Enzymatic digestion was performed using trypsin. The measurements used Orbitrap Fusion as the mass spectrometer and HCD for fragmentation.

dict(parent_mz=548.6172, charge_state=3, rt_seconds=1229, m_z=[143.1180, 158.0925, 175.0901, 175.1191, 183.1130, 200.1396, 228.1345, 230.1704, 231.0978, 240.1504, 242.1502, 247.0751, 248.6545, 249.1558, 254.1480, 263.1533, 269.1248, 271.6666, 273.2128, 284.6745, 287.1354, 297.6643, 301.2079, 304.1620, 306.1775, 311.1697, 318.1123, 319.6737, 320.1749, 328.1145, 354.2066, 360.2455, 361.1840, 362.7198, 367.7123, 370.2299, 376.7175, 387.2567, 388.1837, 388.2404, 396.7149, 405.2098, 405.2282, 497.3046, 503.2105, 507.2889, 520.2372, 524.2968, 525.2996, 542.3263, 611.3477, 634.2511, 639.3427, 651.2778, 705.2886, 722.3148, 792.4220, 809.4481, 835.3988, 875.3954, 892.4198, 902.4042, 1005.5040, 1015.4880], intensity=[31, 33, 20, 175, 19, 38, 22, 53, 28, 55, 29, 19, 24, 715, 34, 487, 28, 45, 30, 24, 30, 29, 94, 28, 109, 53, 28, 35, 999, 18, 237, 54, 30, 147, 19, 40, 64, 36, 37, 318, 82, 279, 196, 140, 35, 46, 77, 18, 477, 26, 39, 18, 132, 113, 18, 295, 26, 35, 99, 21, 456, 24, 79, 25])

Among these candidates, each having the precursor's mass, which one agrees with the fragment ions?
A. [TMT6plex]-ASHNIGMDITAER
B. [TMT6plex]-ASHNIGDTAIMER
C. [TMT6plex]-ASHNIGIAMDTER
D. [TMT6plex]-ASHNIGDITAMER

C, that is, [TMT6plex]-ASHNIGIAMDTER. Matches among the b and y ions: 14 for A, 14 for B, 18 for C and 14 for D.

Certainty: confident, 99%
Identified fragments: y1 = 175.1191 | y2 = 304.1620 | y3 = 405.2098 | y4 = 520.2372 | y5 = 651.2778 | y6 = 722.3148 | y7 = 835.3988 | y8 = 892.4198 | y9 = 1005.5040 | b1 = 301.2079 | b2 = 388.2404 | b3 = 525.2996 | b3^2+ = 263.1533 | b4 = 639.3427 | b4^2+ = 320.1749 | b5^2+ = 376.7175 | b6 = 809.4481 | b6^2+ = 405.2282 | y1-NH3 = 158.0925 | y2-NH3 = 287.1354 | y3-NH3 = 388.1837 | y4-NH3 = 503.2105 | y5-NH3 = 634.2511 | y6-NH3 = 705.2886 | y8-NH3 = 875.3954 | b2-H2O = 370.2299 | b3-H2O = 507.2889 | b3-H2O^2+ = 254.1480 | b4-H2O^2+ = 311.1697 | b5-H2O^2+ = 367.7123 | b6-NH3 = 792.4220 | b6-NH3^2+ = 396.7149 | a1 = 273.2128 | a2 = 360.2455 | a3 = 497.3046 | a4 = 611.3477 | int NI-CO = 200.1396 | int NI = 228.1345 | int TE = 231.0978 | int GIA = 242.1502 | int MD = 247.0751 | int AMD = 318.1123 | cleaved tag = 230.1704